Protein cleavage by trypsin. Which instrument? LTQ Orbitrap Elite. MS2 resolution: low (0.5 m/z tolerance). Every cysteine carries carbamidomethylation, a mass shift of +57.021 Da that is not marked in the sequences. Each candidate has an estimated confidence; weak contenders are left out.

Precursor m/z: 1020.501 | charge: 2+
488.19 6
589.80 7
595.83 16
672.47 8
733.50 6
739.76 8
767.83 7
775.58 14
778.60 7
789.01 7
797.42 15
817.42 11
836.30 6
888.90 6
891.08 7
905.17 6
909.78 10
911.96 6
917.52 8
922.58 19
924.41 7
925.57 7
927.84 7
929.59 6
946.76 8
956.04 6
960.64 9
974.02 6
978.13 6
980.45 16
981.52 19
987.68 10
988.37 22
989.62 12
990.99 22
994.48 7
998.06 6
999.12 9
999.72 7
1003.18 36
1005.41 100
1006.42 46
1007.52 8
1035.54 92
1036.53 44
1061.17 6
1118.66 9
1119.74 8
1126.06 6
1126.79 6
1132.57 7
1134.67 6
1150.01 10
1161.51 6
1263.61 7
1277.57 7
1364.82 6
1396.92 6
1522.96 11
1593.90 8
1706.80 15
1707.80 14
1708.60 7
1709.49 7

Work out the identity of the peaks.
[(775.58, "b6"), (797.42, "b13(2+)"), (922.58, "b7"), (987.68, "y9-H2O"), (1005.41, "y9"), (1006.42, "y9+i"), (1035.54, "b8"), (1036.53, "b8+i"), (1118.66, "y10"), (1119.74, "y10+i"), (1132.57, "b9"), (1263.61, "b10"), (1522.96, "y13 or b12"), (1593.90, "b13"), (1706.80, "b14"), (1707.80, "b14+i")]

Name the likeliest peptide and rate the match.
KIEFEQFLPMMQAISNN
Estimated confidence: high

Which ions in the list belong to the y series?
y9 and y10.